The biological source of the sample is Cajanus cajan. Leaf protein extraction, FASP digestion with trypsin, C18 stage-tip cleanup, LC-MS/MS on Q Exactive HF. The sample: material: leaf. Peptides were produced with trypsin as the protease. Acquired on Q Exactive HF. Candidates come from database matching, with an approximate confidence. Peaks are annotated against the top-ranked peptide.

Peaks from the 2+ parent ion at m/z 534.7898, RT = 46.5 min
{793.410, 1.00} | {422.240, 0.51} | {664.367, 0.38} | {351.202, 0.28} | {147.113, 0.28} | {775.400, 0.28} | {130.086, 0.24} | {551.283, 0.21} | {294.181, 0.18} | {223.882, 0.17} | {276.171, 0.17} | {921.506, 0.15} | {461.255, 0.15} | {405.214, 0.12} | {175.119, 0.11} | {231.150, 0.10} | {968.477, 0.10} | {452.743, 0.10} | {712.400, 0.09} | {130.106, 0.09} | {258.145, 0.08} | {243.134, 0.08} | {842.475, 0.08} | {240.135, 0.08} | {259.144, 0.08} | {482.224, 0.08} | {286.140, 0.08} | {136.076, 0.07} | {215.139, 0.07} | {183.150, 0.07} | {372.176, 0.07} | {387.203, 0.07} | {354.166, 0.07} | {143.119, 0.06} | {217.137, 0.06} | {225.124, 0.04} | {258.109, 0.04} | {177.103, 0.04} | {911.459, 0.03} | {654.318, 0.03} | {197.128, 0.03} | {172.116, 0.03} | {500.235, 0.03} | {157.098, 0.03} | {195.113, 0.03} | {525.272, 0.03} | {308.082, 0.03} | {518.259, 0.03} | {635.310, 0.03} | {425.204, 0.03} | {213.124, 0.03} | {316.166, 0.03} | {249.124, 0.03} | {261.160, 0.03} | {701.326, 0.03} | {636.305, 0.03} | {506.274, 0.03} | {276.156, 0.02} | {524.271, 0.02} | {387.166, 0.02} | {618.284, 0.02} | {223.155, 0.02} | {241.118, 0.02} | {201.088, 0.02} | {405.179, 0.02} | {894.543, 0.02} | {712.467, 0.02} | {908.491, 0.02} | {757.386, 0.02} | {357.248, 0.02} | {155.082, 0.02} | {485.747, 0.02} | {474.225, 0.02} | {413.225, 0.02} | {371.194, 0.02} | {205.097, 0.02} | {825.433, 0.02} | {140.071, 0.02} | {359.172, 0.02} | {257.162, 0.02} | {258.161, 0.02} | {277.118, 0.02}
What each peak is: 147.113 (y1); 294.181 (y2); 351.202 (y3); 422.240 (y4); 551.283 (y5); 664.367 (y6); 793.410 (y7); 921.506 (y8); 461.255 (y8(2+)); 276.171 (b2); 405.214 (b3); 775.400 (b7); 130.086 (y1-NH3); 452.743 (y8-NH3(2+)); 258.161 (b2-H2O); 259.144 (b2-NH3); 387.203 (b3-H2O); 757.386 (b7-H2O); 177.103 (internal GF-CO); 201.088 (internal EA); 205.097 (internal GF); 215.139 (internal EL-CO); 225.124 (internal EL-H2O); 240.135 (internal KE-H2O); 243.134 (internal EL); 258.109 (internal EAG); 258.145 (internal KE); 354.166 (internal ELE-H2O); 371.194 (internal LEAG); 372.176 (internal ELE); 405.179 (internal EAGF)
Proposed peptides:
#1 FKELEAGFK: very high, 99%
Chemical formula: C51H77N11O14; Monoisotopic mass: 1067.5651 Da; Protein: SAM domain-containing protein (KK1_024372, A0A151SGD1); Position in protein: 15-23; Observed mass: 1067.565 Da; Order taken from the database: none